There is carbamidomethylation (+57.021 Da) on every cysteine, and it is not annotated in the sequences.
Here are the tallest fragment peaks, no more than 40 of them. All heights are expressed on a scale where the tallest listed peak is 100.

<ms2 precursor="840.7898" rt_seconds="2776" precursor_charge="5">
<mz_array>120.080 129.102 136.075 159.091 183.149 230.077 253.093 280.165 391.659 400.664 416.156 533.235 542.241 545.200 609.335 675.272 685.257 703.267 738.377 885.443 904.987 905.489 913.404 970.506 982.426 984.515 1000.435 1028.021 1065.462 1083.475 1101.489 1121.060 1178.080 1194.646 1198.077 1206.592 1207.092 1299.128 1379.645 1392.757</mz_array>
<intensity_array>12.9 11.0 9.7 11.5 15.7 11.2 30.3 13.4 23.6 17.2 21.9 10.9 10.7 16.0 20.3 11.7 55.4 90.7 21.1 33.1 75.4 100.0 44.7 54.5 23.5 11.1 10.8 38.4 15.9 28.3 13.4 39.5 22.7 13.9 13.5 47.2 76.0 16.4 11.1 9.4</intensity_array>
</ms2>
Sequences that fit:
- DHYEGTPLSTLNDCGQGNWDMPYRPTPLVFEYNGKK 99%
Modified residues: only the fixed ones | Elemental formula: C186H271N49O59S2 | Precursor error: -0.6 ppm | Bond coverage: 21 of 35 | Residues the ladder does not order: D1-H2, G5-T6, L11-C14, G15-Q16, P22-R24, P25-T26, P27-L28, Y32-K36
What each peak is: y5 = 609.335 | y6 +E = 738.377 | y7 +F = 885.443 | y8 +V = 984.515 | y10 +PL = 1194.646 | y12 +PT = 1392.757 | y15 2+ +PYR = 904.987 | y16 2+ +M = 970.506 | y17 2+ +D = 1028.021 | y18 2+ +W = 1121.060 | y19 2+ +N = 1178.080 | y20 2+ +G = 1206.592 | y22 2+ +GQ = 1299.128 | b2 +DH = 253.093 | b3 +Y = 416.156 | b4 +E = 545.200 | b6 +GT = 703.267 | b7 2+ +P = 400.664 | b8 +L = 913.404 | b9 +S = 1000.435 | b10 +T = 1101.489 | y1-H2O = 129.102 | y20-NH3 2+ = 1198.077 | b6-H2O = 685.257 | b7-H2O 2+ = 391.659 | b9-H2O = 982.426 | b10-H2O = 1083.475 | b10-H2O 2+ = 542.241 | a6 = 675.272 | internal ND = 230.077 | immonium F = 120.080 | immonium Y = 136.075 | immonium W = 159.091 | y15 2+ iso1 = 905.489 | y20 2+ iso1 = 1207.092

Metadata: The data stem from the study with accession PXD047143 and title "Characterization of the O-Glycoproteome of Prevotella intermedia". Sampled organism(s): Prevotella intermedia ATCC 25611 = DSM 20706. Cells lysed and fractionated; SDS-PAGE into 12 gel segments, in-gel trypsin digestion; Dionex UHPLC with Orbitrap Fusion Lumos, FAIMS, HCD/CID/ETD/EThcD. Sample conditions: strain: ATCC 25611. Proteins were cut into peptides with trypsin. Instrument of acquisition: Orbitrap Fusion Lumos.